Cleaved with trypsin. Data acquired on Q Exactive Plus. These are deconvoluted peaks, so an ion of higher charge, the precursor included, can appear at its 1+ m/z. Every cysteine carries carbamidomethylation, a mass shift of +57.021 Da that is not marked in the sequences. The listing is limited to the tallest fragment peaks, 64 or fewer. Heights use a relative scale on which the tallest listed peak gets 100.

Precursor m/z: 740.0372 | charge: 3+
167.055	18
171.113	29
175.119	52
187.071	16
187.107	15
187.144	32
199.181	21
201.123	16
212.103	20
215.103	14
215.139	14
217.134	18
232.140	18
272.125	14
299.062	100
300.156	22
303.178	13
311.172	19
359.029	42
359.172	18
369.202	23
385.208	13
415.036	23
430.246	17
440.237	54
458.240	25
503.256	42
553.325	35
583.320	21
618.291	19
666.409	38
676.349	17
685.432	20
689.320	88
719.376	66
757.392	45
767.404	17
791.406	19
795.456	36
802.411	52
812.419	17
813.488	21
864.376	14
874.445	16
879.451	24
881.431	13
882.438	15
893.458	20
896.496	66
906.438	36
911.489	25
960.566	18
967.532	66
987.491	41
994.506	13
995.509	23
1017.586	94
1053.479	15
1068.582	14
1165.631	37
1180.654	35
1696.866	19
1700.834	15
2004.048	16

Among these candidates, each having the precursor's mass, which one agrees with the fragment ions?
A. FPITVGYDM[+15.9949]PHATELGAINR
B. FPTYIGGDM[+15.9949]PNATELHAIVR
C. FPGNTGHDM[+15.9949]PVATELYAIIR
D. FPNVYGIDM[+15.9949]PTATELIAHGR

D: FPNVYGIDM[+15.9949]PTATELIAHGR. Looking at matched b and y ions, we get 3 for A, 2 for B, 2 for C and 18 for D.

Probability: 99%
What each peak is:
* 175.119 = y1
* 232.140 = y2
* 369.202 = y3
* 440.237 = y4
* 553.325 = y5
* 666.409 = y6
* 795.456 = y7
* 896.496 = y8
* 967.532 = y9
* 1068.582 = y10
* 1165.631 = y11
* 583.320 = y11^2+
* 987.491 = y18^2+
* 359.172 = b3
* 458.240 = b4
* 791.406 = b7
* 906.438 = b8
* 1053.479 = b9
* 1696.866 = y16-64
* 217.134 = a2
* 430.246 = a4
* 311.172 = internal-PNV